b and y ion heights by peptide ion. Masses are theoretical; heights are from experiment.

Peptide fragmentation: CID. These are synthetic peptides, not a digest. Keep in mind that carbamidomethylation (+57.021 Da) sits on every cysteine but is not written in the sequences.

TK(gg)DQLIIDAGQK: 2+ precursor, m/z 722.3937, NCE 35
m=1297.675 i=8 (b11)
m=1169.616 i=3 (b10)
m=1112.595 i=11 (b9)
m=1100.595 i=100 (y10)
m=1041.557 i=32 (b8)
m=985.568 i=26 (y9)
m=926.531 i=35 (b7)
m=857.509 i=31 (y8)
m=813.446 i=48 (b6)
m=744.425 i=65 (y7)
m=700.362 i=40 (b5)
m=671.870 i=15 (y11^2)
m=649.341 i=2 (b11^2)
m=631.341 i=90 (y6)
m=587.278 i=11 (b4)
m=585.312 i=6 (b10^2)
m=556.801 i=2 (b9^2)
m=518.257 i=65 (y5)
m=459.220 i=23 (b3)
m=403.230 i=55 (y4)
m=372.716 i=1 (y7^2)
m=344.193 i=28 (b2)
m=332.193 i=14 (y3)
m=275.171 i=1 (y2)

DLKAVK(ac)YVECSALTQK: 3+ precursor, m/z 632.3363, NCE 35
m=1198.577 i=2 (y10)
m=1088.599 i=5 (b9)
m=1035.514 i=4 (y9)
m=959.556 i=11 (b8)
m=936.445 i=32 (y8)
m=890.487 i=2 (y15^2)
m=874.948 i=26 (b15^2)
m=860.488 i=23 (b7)
m=833.945 i=9 (y14^2)
m=810.919 i=20 (b14^2)
m=807.403 i=29 (y7)
m=769.898 i=53 (y13^2)
m=760.395 i=80 (b13^2)
m=734.379 i=2 (y12^2)
m=703.853 i=32 (b12^2)
m=697.424 i=17 (b6)
m=684.845 i=10 (y11^2)
m=668.334 i=100 (b11^2)
m=647.372 i=16 (y6)
m=624.818 i=3 (b10^2)
m=599.792 i=12 (y10^2)
m=560.340 i=12 (y5)
m=544.803 i=30 (b9^2)
m=527.319 i=11 (b5)
m=518.261 i=11 (y9^2)
m=489.303 i=25 (y4)
m=480.282 i=25 (b8^2)
m=468.726 i=6 (y8^2)
m=430.747 i=16 (b7^2)
m=428.250 i=2 (b4)
m=404.205 i=8 (y7^2)
m=376.219 i=44 (y3)
m=357.213 i=6 (b3)
m=349.216 i=5 (b6^2)
m=324.190 i=1 (y6^2)
m=275.171 i=3 (y2)
m=229.118 i=2 (b2)

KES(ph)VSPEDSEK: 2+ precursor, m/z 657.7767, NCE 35
m=1186.451 i=22 (y10)
m=1168.441 i=24 (b10)
m=1057.409 i=4 (y9)
m=1039.398 i=10 (b9)
m=952.366 i=18 (b8)
m=890.410 i=35 (y8)
m=837.339 i=10 (b7)
m=791.342 i=100 (y7)
m=708.296 i=18 (b6)
m=704.310 i=46 (y6)
m=611.244 i=12 (b5)
m=607.257 i=14 (y5)
m=593.729 i=63 (y10^2)
m=584.724 i=24 (b10^2)
m=529.208 i=10 (y9^2)
m=524.212 i=24 (b4)
m=478.214 i=24 (y4)
m=445.709 i=4 (y8^2)
m=425.143 i=5 (b3)
m=419.173 i=7 (b7^2)
m=396.175 i=2 (y7^2)
m=363.187 i=33 (y3)
m=354.652 i=3 (b6^2)
m=304.132 i=10 (y5^2)
m=276.155 i=2 (y2)
m=258.145 i=38 (b2)

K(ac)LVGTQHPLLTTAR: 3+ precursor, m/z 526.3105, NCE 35
m=908.531 i=1 (y8)
m=806.452 i=4 (b7)
m=771.472 i=10 (y7)
m=703.909 i=8 (y13^2)
m=674.420 i=2 (y6)
m=669.393 i=2 (b6)
m=647.367 i=100 (y12^2)
m=597.833 i=40 (y11^2)
m=569.322 i=4 (y10^2)
m=561.336 i=3 (y5)
m=518.799 i=2 (y9^2)
m=508.798 i=2 (b9^2)
m=454.769 i=5 (y8^2)
m=448.251 i=2 (y4)
m=403.730 i=3 (b7^2)
m=386.240 i=6 (y7^2)
m=383.265 i=15 (b3)
m=284.197 i=13 (b2)

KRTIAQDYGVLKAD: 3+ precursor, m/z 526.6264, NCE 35
m=1132.611 i=1 (b10)
m=880.441 i=8 (y8)
m=813.458 i=7 (b7)
m=765.414 i=19 (y7)
m=725.388 i=5 (y13^2)
m=722.917 i=41 (b13^2)
m=698.431 i=12 (b6)
m=687.399 i=32 (b12^2)
m=647.338 i=5 (y12^2)
m=623.351 i=21 (b11^2)
m=602.351 i=64 (y6)
m=596.814 i=12 (y11^2)
m=570.372 i=11 (b5)
m=566.809 i=25 (b10^2)
m=545.329 i=11 (y5)
m=540.272 i=3 (y10^2)
m=517.275 i=100 (b9^2)
m=504.753 i=16 (y9^2)
m=499.335 i=20 (b4)
m=488.764 i=55 (b8^2)
m=446.261 i=25 (y4)
m=440.724 i=4 (y8^2)
m=407.233 i=43 (b7^2)
m=386.251 i=2 (b3)
m=383.211 i=8 (y7^2)
m=349.719 i=9 (b6^2)
m=333.177 i=9 (y3)
m=301.679 i=1 (y6^2)
m=285.690 i=2 (b5^2)
m=285.203 i=2 (b2)
m=205.082 i=5 (y2)

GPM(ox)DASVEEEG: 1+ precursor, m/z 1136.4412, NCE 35
m=1079.420 i=2 (y10)
m=1061.409 i=100 (b10)
m=982.367 i=5 (y9)
m=932.367 i=45 (b9)
m=835.332 i=4 (y8)
m=803.324 i=25 (b8)
m=720.305 i=8 (y7)
m=674.281 i=29 (b7)
m=649.268 i=4 (y6)
m=575.213 i=11 (b6)
m=562.235 i=1 (y5)
m=488.181 i=14 (b5)
m=463.167 i=1 (y4)
m=417.144 i=10 (b4)

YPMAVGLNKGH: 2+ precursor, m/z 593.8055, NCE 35
m=1031.534 i=26 (b10)
m=1023.540 i=3 (y10)
m=974.513 i=11 (b9)
m=926.488 i=31 (y9)
m=846.418 i=4 (b8)
m=795.447 i=38 (y8)
m=732.375 i=8 (b7)
m=724.410 i=52 (y7)
m=625.342 i=91 (y6)
m=619.291 i=5 (b6)
m=568.320 i=13 (y5)
m=562.269 i=56 (b5)
m=516.271 i=12 (b10^2)
m=512.274 i=100 (y10^2)
m=487.760 i=2 (b9^2)
m=463.201 i=44 (b4)
m=455.236 i=17 (y4)
m=398.227 i=4 (y8^2)
m=392.164 i=8 (b3)
m=362.709 i=6 (y7^2)
m=341.193 i=6 (y3)
m=284.664 i=1 (y5^2)
m=261.123 i=9 (b2)
m=213.098 i=9 (y2)

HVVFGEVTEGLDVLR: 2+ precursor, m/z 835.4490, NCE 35
m=1532.832 i=4 (y14)
m=1495.779 i=7 (b14)
m=1433.763 i=100 (y13)
m=1382.695 i=6 (b13)
m=1334.695 i=68 (y12)
m=1283.627 i=14 (b12)
m=1187.627 i=48 (y11)
m=1168.600 i=10 (b11)
m=1130.605 i=13 (y10)
m=1055.516 i=5 (b10)
m=1001.563 i=29 (y9)
m=998.494 i=32 (b9)
m=902.494 i=43 (y8)
m=869.452 i=11 (b8)
m=801.446 i=18 (y7)
m=768.404 i=37 (b7)
m=766.920 i=9 (y14^2)
m=748.393 i=7 (b14^2)
m=717.385 i=9 (y13^2)
m=691.851 i=15 (b13^2)
m=672.404 i=48 (y6)
m=669.336 i=20 (b6)
m=667.851 i=5 (y12^2)
m=642.317 i=7 (b12^2)
m=615.382 i=10 (y5)
m=594.317 i=9 (y11^2)
m=584.803 i=8 (b11^2)
m=540.293 i=12 (b5)
m=528.261 i=3 (b10^2)
m=502.298 i=11 (y4)
m=501.285 i=3 (y9^2)
m=499.751 i=1 (b9^2)
m=483.271 i=12 (b4)
m=451.751 i=3 (y8^2)
m=435.229 i=5 (b8^2)
m=401.227 i=4 (y7^2)
m=387.271 i=15 (y3)
m=384.706 i=4 (b7^2)
m=336.203 i=14 (b3)
m=288.203 i=5 (y2)
m=237.135 i=8 (b2)

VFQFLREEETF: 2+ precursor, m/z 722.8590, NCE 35
m=1279.632 i=11 (b10)
m=1198.574 i=9 (y9)
m=1178.584 i=66 (b9)
m=1070.515 i=16 (y8)
m=1049.542 i=41 (b8)
m=923.447 i=8 (y7)
m=920.499 i=14 (b7)
m=810.363 i=21 (y6)
m=791.456 i=12 (b6)
m=673.325 i=7 (y10^2)
m=654.262 i=7 (y5)
m=640.320 i=100 (b10^2)
m=635.355 i=8 (b5)
m=599.791 i=12 (y9^2)
m=589.796 i=21 (b9^2)
m=525.219 i=9 (y4)
m=522.271 i=4 (b4)
m=462.227 i=2 (y7^2)
m=396.177 i=7 (y3)
m=375.203 i=8 (b3)
m=267.134 i=17 (y2)
m=247.144 i=3 (b2)